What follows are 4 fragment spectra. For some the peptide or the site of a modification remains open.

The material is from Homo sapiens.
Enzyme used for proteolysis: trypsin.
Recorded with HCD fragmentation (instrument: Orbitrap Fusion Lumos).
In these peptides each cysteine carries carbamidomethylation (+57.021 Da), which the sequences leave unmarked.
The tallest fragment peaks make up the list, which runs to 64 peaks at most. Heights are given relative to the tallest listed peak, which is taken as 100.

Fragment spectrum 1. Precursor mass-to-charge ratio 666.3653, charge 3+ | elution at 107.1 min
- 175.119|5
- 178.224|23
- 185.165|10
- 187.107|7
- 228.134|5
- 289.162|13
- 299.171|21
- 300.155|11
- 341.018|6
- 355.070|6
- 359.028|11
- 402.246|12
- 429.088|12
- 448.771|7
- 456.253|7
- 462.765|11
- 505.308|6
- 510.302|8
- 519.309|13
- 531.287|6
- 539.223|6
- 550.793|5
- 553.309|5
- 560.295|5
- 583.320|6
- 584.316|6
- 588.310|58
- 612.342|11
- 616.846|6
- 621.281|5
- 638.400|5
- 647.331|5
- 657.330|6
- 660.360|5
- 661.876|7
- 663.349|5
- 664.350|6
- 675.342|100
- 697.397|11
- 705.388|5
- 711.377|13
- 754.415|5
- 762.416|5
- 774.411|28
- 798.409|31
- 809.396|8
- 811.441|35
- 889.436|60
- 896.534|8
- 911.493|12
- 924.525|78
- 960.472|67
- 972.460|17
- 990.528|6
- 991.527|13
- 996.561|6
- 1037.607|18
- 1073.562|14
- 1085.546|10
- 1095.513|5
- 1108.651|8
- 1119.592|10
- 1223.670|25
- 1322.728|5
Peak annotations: y1 at 175.119, int(VS) at 187.107, int(LGG) at 228.134, y3 at 289.162, int(QLG) at 299.171, int(LAN(deam)) at 300.155, y4 at 402.246, b4 at 456.253, b9++ at 462.765, b10-H2O++ at 510.302, b10++ at 519.309, y5 at 531.287, b5 at 584.316, y6 at 588.310, b12++ at 612.342, y7-H2O at 657.330, parent-H2O+++ at 660.360, b13++ at 661.876, y7 at 675.342, b6 at 697.397, b14++ at 705.388, b7 at 754.415, y16-H2O++ at 762.416, y8 at 774.411, b8 at 811.441, y9 at 889.436, a9 at 896.534, b9 at 924.525, y10 at 960.472, b10 at 1037.607, y11 at 1073.562, b11 at 1108.651, b12 at 1223.670, b13 at 1322.728
Suggested sequence: GRLEQLGGLLAN(deam)VSGELGGR
Assignment confidence: 0.99
Monoisotopic mass: 1996.0702 Da
Species: Homo sapiens
Order not shown by the fragments: G1-E4

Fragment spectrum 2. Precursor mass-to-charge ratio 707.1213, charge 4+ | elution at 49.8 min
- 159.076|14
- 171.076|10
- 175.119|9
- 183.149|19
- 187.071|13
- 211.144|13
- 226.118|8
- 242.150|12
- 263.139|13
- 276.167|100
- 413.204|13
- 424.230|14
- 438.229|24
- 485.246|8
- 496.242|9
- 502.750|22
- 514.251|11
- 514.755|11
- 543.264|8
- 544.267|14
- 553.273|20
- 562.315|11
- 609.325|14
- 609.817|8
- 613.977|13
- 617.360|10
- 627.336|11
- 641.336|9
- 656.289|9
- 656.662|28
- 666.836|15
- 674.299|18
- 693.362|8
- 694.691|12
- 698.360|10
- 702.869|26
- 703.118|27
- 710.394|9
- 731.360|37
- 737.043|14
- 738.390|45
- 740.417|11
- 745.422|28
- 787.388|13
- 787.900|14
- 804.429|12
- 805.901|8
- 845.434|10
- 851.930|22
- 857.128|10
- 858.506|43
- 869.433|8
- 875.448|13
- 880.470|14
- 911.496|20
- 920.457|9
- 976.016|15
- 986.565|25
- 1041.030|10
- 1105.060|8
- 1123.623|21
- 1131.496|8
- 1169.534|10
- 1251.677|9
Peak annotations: a2 at 159.076, y1 at 175.119, b2 at 187.071, int(IQ) at 242.150, y2 at 276.167, b9++ at 438.229, b5 at 485.246, b10++ at 502.750, b11-H2O++ at 544.267, b11++ at 553.273, y9++ at 562.315, b12++ at 609.817, b17+++ at 613.977, y5 at 617.360, b18+++ at 656.662, b13++ at 666.836, parent-NH3++++ at 702.869, parent-NH3++++ M+1 at 703.118, a8 at 710.394, b14++ at 731.360, b20+++ at 737.043, b8 at 738.390, y6 at 745.422, b15++ at 787.900, y13++ at 804.429, b16++ at 851.930, y7 at 858.506, b9 at 875.448, y23+++ at 880.470, y15++ at 911.496, b17++ at 920.457, y16++ at 976.016, y8 at 986.565, b19++ at 1041.030, b20++ at 1105.060, y9 at 1123.623, y10 at 1251.677
Suggested sequence: DAAARPGVHETLNEIQHQLQLLDTR
Assignment confidence: 0.99
Monoisotopic mass: 2824.4580 Da
Species: Homo sapiens
Termini: one end was not made by the enzyme
Order not shown by the fragments: D1-A2, A3-R5, P6-V8, L21-D23

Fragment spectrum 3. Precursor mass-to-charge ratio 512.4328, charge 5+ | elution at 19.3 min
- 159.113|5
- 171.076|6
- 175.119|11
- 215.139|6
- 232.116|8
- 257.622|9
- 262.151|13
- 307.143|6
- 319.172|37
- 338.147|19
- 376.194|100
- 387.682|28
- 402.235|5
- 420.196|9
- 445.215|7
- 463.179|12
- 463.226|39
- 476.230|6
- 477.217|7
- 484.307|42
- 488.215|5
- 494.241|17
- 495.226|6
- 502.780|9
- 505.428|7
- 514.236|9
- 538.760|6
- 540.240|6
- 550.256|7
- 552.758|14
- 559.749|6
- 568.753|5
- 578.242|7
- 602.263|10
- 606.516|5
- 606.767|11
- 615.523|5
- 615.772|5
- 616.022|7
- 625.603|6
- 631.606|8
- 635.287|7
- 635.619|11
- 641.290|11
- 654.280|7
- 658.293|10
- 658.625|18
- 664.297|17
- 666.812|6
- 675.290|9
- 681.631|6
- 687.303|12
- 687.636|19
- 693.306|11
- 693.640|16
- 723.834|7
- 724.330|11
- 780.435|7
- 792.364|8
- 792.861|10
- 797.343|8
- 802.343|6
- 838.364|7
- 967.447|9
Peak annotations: a2 at 159.113, y1 at 175.119, y5++ at 232.116, y2 at 262.151, y3 at 319.172, y4 at 376.194, y5-H2O at 445.215, y5 at 463.226, y11++ at 488.215, b5 at 540.240, y6 at 550.256, b10++ at 552.758, b18+++ at 641.290, b12-NH3++ at 658.293, b12++ at 666.812, b13++ at 723.834, b13++ M+1 at 724.330, b14++ at 792.364, b14++ M+1 at 792.861, b7 at 797.343, y10 at 838.364, b9 at 967.447
Suggested sequence: VSTHDQELGHLN(deam)NHHGGSSSSGGSR
Assignment confidence: 0.75
Not ruled out: VSTHDQELGHLNN(deam)HHGGSSSSGGSR - 0.20
Positional isomers that this scan does not fully resolve.
Species: Homo sapiens

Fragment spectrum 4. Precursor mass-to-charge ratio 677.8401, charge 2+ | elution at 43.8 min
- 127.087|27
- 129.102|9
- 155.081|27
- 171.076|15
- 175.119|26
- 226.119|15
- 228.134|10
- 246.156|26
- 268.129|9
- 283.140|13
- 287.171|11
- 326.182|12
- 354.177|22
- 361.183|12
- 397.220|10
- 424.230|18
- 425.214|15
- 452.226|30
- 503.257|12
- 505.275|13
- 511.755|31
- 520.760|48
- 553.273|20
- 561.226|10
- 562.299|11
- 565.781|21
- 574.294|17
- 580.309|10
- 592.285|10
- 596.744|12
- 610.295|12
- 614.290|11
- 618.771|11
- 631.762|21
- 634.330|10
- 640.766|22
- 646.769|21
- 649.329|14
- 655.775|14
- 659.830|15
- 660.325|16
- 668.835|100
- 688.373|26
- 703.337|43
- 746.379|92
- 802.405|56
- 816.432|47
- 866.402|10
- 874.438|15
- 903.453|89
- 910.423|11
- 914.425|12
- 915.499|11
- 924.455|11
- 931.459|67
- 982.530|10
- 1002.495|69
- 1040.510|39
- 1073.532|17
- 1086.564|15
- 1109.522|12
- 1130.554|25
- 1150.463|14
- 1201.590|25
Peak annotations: y1 at 175.119, y2 at 246.156, a5 at 424.230, b5 at 452.226, y5 at 503.257, y10-H2O++ at 511.755, y10++ at 520.760, b6 at 553.273, y6 at 574.294, b7-H2O at 634.330, y13++ at 649.329, parent-H2O++ at 668.835, y7 at 703.337, y8 at 802.405, y9 at 903.453, y10 at 1040.510, b12 at 1109.522
Suggested sequence: GSGLHTVEAAGEAR
Assignment confidence: 0.99
Monoisotopic mass: 1353.6637 Da
Species: Homo sapiens
Termini: one end was not made by the enzyme
Order not shown by the fragments: S2-L4, A10-E12